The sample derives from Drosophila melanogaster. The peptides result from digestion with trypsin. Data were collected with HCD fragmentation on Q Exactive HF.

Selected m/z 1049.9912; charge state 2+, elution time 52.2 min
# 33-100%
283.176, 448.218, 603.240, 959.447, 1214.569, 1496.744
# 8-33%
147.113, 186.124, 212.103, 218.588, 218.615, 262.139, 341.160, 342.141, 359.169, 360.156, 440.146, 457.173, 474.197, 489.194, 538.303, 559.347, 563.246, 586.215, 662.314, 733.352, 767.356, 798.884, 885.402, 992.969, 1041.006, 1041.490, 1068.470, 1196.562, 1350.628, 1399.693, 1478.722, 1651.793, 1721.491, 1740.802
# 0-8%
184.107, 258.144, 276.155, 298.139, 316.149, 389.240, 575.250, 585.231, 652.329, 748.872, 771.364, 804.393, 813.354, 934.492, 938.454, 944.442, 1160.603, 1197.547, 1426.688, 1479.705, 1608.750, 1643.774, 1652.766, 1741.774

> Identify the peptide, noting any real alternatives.
* NPFDEPGKPGTPEAVDWDK | very strong, 99%

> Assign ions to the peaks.
1214.569: y11, 1496.744: y14, 283.176: int(PGK), 603.240: b5, 959.447: y8, 448.218: y3, 474.197: b4, 563.246: y4, 586.215: b5-NH3, 359.169: b3, 262.139: y2, 186.124: int(GK), 360.156: int(PFD), 341.160: b3-H2O, 212.103: b2, 489.194: int(PFDE), 733.352: y6, 342.141: b3-NH3, 147.113: y1, 992.969: y18^2+, 1196.562: y11-H2O, 662.314: y5, 1740.802: y16, 885.402: b8, 457.173: b4-NH3, 1478.722: y14-H2O, 1399.693: y13, 1479.705: y14-NH3, 184.107: a2, 804.393: y15-H2O^2+, 575.250: a5, 748.872: y14^2+, 1608.750: y15-NH3, 1197.547: y11-NH3, 944.442: y17^2+, 585.231: b5-H2O, 298.139: int(PEA)
Another precursor seems to contribute: LSDLATAHEHTSYIGLLEK (2+), giving 276.155: y2, 316.149: b3, 389.240: y3, 559.347: y5, 938.454: b9